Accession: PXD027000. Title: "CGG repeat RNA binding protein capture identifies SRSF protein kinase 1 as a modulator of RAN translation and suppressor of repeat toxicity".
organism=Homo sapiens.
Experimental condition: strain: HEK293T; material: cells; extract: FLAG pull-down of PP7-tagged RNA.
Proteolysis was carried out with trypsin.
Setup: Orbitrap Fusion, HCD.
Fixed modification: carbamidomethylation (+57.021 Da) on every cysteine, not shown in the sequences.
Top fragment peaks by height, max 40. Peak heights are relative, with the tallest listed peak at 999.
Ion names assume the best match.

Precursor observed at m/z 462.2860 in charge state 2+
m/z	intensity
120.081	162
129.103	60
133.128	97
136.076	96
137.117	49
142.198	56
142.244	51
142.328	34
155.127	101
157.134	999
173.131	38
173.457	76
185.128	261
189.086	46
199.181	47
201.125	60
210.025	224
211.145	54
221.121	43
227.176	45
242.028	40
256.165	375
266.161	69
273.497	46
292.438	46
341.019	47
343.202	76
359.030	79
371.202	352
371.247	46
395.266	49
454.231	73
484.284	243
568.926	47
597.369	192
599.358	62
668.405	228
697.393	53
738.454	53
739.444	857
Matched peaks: y1 +K[Label:13C(6)15N(2)] at 155.13; y3 +SE at 371.20; y4 +I at 484.28; y5 +L at 597.37; y6 +A at 668.41; y7 +A at 739.44; b2 +AI at 185.13; b3 +A at 256.17; y1-H2O at 137.12; y2-H2O at 266.16; a2 at 157.13; int. LI-CO at 199.18; int. IS at 201.13; int. LI at 227.18
Proposed peptides:
#1 AIAALISEK[Label:13C(6)15N(2)] (99%)
Modifications: a heavy SILAC label on K9
Monoisotopic mass: 922.5579 Da
Share of listed intensity explained: 69%
Protein: DnaJ homolog subfamily C member 10 (DNAJC10, Q8IXB1)
Measured neutral mass: 922.557 Da
Order not shown by the fragments: A1-I2, S7-E8